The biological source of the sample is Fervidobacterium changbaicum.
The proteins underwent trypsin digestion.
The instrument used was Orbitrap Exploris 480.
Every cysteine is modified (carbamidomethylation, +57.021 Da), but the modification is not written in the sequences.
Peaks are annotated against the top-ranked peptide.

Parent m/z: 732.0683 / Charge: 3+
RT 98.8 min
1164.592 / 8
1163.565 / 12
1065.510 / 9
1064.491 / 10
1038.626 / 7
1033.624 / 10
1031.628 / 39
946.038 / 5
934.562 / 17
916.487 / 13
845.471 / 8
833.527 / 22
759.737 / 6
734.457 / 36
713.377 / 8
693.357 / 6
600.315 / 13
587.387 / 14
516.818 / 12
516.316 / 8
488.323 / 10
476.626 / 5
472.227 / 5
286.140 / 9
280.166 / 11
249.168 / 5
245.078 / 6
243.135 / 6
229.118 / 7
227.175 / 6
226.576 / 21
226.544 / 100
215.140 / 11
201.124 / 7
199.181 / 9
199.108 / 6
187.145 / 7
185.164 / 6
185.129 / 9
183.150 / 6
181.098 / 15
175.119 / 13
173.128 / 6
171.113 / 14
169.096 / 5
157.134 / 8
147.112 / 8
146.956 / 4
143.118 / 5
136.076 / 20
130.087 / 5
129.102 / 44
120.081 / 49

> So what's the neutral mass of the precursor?
Applying (m/z − 1.00728) × 3 yields 2193.183 Da.

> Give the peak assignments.
175.119 y1+; 488.323 y4+; 587.387 y5+; 734.457 y6+; 833.527 y7+; 934.562 y8+; 1031.628 y9+; 516.316 y9++; 215.140 b2+; 1064.491 b9+; 1163.565 b10+; 187.145 a2+; 120.081 immonium F; 136.076 immonium Y

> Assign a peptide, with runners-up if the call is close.
ITDAYKEWGVPTVFVSLIR
Match confidence: firm
Other candidates: none close